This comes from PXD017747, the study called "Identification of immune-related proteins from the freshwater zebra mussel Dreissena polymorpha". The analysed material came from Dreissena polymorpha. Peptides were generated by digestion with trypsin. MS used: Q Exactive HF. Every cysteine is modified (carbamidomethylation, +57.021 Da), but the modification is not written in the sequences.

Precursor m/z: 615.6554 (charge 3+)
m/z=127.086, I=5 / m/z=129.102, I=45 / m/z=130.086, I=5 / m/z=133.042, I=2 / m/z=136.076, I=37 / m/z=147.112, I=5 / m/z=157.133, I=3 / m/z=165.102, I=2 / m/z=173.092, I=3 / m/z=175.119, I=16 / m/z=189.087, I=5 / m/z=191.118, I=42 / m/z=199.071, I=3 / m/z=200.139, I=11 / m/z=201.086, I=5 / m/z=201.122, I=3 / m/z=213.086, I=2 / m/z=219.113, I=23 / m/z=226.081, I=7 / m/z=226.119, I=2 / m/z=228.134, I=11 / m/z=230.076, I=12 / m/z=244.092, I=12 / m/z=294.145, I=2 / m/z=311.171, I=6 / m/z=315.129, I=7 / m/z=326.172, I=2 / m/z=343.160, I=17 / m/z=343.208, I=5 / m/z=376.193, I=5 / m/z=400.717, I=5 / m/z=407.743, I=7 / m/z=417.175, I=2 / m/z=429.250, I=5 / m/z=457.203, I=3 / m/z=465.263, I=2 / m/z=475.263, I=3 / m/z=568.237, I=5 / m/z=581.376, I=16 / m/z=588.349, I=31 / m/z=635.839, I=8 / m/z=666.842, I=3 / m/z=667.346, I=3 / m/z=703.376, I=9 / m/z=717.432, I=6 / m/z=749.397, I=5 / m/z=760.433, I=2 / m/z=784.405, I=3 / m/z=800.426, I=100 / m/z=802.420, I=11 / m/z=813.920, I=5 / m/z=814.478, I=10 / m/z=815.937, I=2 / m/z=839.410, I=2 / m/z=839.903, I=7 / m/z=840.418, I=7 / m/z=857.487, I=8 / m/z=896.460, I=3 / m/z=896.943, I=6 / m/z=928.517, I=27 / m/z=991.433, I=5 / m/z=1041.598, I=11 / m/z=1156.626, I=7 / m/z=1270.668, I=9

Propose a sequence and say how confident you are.
FAENINDIKPDLVNSR
How sure: confident
Other candidates: none found

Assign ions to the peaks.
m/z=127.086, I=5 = unknown / m/z=129.102, I=45 = unknown / m/z=130.086, I=5 = unknown / m/z=133.042, I=2 = unknown / m/z=136.076, I=37 = unknown / m/z=147.112, I=5 = unknown / m/z=157.133, I=3 = unknown / m/z=165.102, I=2 = unknown / m/z=173.092, I=3 = internal AE-CO / m/z=175.119, I=16 = y1+ / m/z=189.087, I=5 = unknown / m/z=191.118, I=42 = a2+ / m/z=199.071, I=3 = unknown / m/z=200.139, I=11 = internal NI-CO / m/z=201.086, I=5 = internal AE / m/z=201.122, I=3 = unknown / m/z=213.086, I=2 = internal PD / m/z=219.113, I=23 = b2+ / m/z=226.081, I=7 = internal EN-H2O / m/z=226.119, I=2 = unknown / m/z=228.134, I=11 = internal NI / m/z=230.076, I=12 = internal ND / m/z=244.092, I=12 = internal EN / m/z=294.145, I=2 = unknown / m/z=311.171, I=6 = unknown / m/z=315.129, I=7 = internal AEN / m/z=326.172, I=2 = internal PDL / m/z=343.160, I=17 = internal IND / m/z=343.208, I=5 = unknown / m/z=376.193, I=5 = y3+ / m/z=400.717, I=5 = y7++ / m/z=407.743, I=7 = unknown / m/z=417.175, I=2 = unknown / m/z=429.250, I=5 = unknown / m/z=457.203, I=3 = internal NIND / m/z=465.263, I=2 = unknown / m/z=475.263, I=3 = y4+ / m/z=568.237, I=5 = unknown / m/z=581.376, I=16 = unknown / m/z=588.349, I=31 = y5+ / m/z=635.839, I=8 = y11++ / m/z=666.842, I=3 = unknown / m/z=667.346, I=3 = unknown / m/z=703.376, I=9 = y6+ / m/z=717.432, I=6 = unknown / m/z=749.397, I=5 = y13++ / m/z=760.433, I=2 = unknown / m/z=784.405, I=3 = unknown / m/z=800.426, I=100 = y7+ / m/z=802.420, I=11 = unknown / m/z=813.920, I=5 = y14++ / m/z=814.478, I=10 = unknown / m/z=815.937, I=2 = unknown / m/z=839.410, I=2 = unknown / m/z=839.903, I=7 = unknown / m/z=840.418, I=7 = unknown / m/z=857.487, I=8 = unknown / m/z=896.460, I=3 = unknown / m/z=896.943, I=6 = unknown / m/z=928.517, I=27 = y8+ / m/z=991.433, I=5 = unknown / m/z=1041.598, I=11 = y9+ / m/z=1156.626, I=7 = y10+ / m/z=1270.668, I=9 = y11+

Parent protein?
Diaphanous (DPMN_113377, A0A9D4KIK3), residues 979 to 994.

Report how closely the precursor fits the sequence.
The theoretical m/z is 615.6549, which gives an error of +0.8 ppm.

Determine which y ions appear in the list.
y1, y3, y4, y5, y6, y7, y8, y9, y10, y11, y13 and y14.